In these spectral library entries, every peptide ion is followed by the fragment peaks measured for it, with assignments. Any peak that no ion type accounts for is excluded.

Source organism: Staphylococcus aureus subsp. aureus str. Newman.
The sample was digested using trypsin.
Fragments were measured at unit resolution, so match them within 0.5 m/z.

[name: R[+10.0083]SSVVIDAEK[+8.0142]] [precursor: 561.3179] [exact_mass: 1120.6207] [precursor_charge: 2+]
                     m/z    RelativeIntensity (%)                      ion
==========================================================================
                   355.2                       19                       y3
                   452.3                        4                    y4-18
                   453.3                        5                    y4-17
                   470.2                        6                       y4
                   539.4                       18                       b5
                   552.1                      100                prec-18^2
                   624.5                        5                       a6
                   652.5                       11                       b6
                   749.5                        4                    b7-18
                   767.5                       47                       b7
                   768.6                        6                  b7 iso1
                   838.4                       18                       b8
                   967.6                       24                       b9
                   968.6                        4                  b9 iso1
//
Confidence: 99%

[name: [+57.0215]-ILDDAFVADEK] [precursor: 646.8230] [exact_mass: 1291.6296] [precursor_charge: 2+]
                     m/z    RelativeIntensity (%)                      ion
==========================================================================
                   256.2                       22                       a2
                   284.1                        9                       b2
                   391.2                        5                       y3
                   399.2                        4                       b3
                   462.2                        8                       y4
                   514.3                        6                       b4
                   561.3                        9                       y5
                   637.8                       57                prec-18^2
                   690.5                        6                    y6-18
                   708.4                       12                       y6
                   732.5                        7                       b6
                   831.5                        8                       b7
                   894.5                       13                       y8
                   902.5                        5                       b8
                  1009.5                      100                       y9
                  1122.6                       13                      y10
//
Confidence: 85%